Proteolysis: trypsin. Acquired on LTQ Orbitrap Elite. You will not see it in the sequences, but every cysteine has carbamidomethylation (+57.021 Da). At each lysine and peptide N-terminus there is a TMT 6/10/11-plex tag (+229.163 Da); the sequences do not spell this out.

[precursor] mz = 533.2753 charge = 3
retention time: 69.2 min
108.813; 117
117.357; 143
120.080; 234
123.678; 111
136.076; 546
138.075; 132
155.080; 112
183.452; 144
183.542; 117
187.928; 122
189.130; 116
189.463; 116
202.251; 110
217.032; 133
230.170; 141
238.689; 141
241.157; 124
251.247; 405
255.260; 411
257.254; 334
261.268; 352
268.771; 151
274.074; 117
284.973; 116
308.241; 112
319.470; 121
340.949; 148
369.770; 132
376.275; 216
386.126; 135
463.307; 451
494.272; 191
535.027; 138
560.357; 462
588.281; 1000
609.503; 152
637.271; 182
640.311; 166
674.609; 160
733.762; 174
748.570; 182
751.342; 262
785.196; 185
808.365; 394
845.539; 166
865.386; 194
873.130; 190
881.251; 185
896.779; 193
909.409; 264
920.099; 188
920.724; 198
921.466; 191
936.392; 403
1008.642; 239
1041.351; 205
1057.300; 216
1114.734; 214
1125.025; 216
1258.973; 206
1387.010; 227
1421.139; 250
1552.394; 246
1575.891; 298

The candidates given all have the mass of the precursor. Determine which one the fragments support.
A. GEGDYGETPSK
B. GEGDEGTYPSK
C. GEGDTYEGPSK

Candidate A: GEGDYGETPSK. Totals of matched b and y ions: 6 for A, 4 for B and 4 for C.

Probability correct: 99%
Assigned peaks:
376.275: y1+
463.307: y2+
560.357: y3+
588.281: b4+
751.342: b5+
808.365: b6+
136.076: imm. Y
230.170: intact tag